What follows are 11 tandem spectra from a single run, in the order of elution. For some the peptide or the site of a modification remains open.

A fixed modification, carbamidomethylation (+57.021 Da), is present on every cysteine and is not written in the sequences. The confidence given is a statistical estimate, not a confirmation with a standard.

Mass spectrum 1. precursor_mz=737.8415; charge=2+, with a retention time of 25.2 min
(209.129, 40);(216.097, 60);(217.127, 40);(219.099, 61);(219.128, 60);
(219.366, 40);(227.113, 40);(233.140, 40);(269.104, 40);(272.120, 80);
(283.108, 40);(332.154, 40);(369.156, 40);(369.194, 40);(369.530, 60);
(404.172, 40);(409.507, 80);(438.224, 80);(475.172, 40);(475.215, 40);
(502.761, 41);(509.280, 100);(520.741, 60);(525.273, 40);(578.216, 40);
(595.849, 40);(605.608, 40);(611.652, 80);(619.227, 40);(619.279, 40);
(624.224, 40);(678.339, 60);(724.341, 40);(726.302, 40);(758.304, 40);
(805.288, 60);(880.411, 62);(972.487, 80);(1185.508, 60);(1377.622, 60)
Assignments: nothing assigned
Best hit: no confident match

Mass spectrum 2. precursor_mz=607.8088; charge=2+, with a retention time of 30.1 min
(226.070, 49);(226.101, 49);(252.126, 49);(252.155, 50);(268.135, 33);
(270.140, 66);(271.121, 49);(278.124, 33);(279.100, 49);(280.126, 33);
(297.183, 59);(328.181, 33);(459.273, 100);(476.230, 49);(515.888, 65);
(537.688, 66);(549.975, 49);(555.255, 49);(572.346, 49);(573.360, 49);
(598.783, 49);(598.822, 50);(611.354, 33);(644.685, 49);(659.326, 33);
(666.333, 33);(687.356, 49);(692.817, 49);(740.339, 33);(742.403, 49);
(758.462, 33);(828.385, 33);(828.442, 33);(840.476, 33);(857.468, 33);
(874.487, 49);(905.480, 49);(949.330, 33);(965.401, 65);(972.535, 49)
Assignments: nothing assigned
Best hit: none found

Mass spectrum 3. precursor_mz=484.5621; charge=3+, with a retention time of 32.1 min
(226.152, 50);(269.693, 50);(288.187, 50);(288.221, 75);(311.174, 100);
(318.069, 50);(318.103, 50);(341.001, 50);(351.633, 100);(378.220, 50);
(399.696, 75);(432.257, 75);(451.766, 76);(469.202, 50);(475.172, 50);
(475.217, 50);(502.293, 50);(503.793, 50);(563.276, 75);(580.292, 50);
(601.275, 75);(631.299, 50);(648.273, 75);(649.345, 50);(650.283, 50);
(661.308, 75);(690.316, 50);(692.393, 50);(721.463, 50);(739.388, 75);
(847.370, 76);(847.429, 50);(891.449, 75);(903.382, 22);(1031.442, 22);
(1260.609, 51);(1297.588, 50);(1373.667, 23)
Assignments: nothing assigned
Best hit: none found

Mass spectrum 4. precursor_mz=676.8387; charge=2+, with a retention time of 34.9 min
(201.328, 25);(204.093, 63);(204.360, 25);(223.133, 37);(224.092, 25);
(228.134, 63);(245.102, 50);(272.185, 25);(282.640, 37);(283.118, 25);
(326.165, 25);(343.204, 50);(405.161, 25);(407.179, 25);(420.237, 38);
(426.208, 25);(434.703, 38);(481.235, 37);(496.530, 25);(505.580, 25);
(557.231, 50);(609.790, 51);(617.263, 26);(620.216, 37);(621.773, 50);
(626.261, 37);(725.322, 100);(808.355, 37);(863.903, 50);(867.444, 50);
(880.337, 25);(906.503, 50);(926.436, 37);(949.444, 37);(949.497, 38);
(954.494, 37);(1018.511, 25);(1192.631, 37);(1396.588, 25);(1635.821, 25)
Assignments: nothing assigned
Best hit: no reliable match

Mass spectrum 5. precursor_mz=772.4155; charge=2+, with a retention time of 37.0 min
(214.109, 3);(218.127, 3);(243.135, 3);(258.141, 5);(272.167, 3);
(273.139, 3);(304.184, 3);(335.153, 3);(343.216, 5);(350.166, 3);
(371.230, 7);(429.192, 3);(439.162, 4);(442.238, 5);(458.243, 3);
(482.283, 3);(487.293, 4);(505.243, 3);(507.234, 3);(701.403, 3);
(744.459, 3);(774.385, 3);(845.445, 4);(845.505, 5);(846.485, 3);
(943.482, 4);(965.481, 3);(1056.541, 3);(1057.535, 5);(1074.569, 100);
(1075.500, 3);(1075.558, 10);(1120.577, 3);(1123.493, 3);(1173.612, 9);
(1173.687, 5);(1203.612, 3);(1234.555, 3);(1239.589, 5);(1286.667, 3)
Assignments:
487.293,y5
744.459,y8
845.505,y9
1074.569,y11
1173.612,y12
1286.667,y13
258.141,b3
371.230,b4
1057.535,b11
943.482,y10-NH3
1056.541,y11-H2O
1075.558,y11 M+1
Best hit: VSALVNDTVGTLAGAR
Chance of being right: 0.40

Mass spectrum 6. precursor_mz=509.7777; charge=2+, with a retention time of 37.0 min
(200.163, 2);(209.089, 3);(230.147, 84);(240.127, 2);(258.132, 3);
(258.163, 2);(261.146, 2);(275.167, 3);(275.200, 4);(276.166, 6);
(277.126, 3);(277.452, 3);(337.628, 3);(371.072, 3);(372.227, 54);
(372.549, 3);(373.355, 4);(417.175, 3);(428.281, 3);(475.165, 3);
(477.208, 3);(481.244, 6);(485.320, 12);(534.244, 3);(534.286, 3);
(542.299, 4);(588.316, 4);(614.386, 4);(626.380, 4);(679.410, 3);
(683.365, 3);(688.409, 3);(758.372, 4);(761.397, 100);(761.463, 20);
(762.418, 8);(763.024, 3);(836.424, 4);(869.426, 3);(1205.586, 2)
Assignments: nothing assigned
Best hit: no peptide assigned

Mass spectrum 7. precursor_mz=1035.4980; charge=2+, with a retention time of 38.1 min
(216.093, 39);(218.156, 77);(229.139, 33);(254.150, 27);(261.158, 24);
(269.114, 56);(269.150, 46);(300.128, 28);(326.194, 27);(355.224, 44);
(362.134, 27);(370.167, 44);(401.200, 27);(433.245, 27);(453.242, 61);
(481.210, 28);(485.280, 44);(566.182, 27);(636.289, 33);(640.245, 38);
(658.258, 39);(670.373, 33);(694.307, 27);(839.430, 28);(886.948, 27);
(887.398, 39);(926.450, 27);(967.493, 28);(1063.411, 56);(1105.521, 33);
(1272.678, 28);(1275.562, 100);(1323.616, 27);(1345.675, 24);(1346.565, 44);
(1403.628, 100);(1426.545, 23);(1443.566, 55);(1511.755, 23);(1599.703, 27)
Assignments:
218.156,y2
839.430,y7
1275.562,y10
1346.565,y11
1403.628,y12
401.200,internal TDLA
Best hit: ALIPGNTGACFEEYTDLAK
Chance of being right: 0.90

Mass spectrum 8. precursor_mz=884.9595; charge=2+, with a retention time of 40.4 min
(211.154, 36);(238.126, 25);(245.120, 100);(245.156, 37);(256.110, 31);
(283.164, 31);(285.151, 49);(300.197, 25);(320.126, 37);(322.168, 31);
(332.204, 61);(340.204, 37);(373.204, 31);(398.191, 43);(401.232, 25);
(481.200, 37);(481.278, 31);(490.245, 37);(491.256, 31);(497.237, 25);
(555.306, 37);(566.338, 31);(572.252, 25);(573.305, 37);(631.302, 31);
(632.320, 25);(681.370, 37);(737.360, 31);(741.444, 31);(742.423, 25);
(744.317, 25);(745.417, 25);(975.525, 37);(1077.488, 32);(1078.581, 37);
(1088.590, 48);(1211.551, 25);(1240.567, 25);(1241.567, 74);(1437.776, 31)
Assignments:
373.204,y3
573.305,y5
745.417,y7
975.525,y9
1088.590,y10
1437.776,y12
332.204,b3
681.370,b5
555.306,y5-H2O
Best hit: ALFYWLTEATSLPEK
Chance of being right: 0.90

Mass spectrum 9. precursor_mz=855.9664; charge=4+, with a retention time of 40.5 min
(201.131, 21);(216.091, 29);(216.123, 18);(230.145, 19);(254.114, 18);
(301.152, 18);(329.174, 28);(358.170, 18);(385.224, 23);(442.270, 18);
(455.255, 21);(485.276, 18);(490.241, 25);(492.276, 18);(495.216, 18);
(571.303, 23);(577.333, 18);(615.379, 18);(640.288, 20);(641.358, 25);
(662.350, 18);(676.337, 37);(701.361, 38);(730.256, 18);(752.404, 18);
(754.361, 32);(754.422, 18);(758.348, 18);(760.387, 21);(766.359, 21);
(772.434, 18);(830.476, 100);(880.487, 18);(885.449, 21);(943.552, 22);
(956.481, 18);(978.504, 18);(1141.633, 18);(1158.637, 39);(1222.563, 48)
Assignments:
615.379,y5
830.476,y7
943.552,y8
1158.637,y10
201.131,b2
329.174,b3
442.270,b4
676.337,b6
485.276,y4-NH3
1141.633,y10-NH3
571.303,y10-NH3++
772.434,b7-NH3
Best hit: VTQLYALSLAGNQFTGTIPSSISQLSQLNQLK
Chance of being right: 0.60

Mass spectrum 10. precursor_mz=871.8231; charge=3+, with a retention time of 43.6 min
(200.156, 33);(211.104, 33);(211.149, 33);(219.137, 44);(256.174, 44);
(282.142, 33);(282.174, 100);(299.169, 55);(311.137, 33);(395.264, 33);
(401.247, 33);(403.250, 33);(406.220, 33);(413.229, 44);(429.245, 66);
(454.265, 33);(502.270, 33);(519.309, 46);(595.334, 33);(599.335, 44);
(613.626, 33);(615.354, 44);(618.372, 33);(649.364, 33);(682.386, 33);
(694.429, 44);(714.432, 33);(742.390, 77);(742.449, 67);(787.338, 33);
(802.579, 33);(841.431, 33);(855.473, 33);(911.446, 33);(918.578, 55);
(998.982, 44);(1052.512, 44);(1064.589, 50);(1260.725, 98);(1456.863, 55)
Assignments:
406.220,y4
519.309,y5
618.372,y6
1064.589,y10
1260.725,y12
1456.863,y14
299.169,b3
502.270,y5-NH3
714.432,y7-NH3
211.104,b2-NH3
282.142,b3-NH3
282.174,internal LAP
395.264,internal LAPL
429.245,internal PLAF
Best hit: NLAPLAFPSVFPVPVFDALVLTASK
Chance of being right: 0.90

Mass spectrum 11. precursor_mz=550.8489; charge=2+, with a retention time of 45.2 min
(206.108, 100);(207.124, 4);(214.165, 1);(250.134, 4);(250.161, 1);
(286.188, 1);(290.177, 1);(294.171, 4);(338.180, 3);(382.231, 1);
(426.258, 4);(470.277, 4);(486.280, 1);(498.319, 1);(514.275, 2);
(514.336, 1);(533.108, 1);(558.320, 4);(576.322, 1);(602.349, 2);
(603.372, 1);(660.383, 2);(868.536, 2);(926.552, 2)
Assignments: nothing assigned
Best hit: none found

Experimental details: Taxonomy: Corchorus olitorius. Seedling ECM isolated by grinding, washing, CaCl2 extraction, filtration, concentration and dialysis; 1-D SDS-PAGE, Coomassie staining, in-gel trypsin digestion of bands; Eksigent nanoLC C18 on TripleTOF 6600, positive IDA mode. The sample: strain: O-4; material: seedling. Proteins were cut into peptides with trypsin. The peptides were measured on TripleTOF 6600.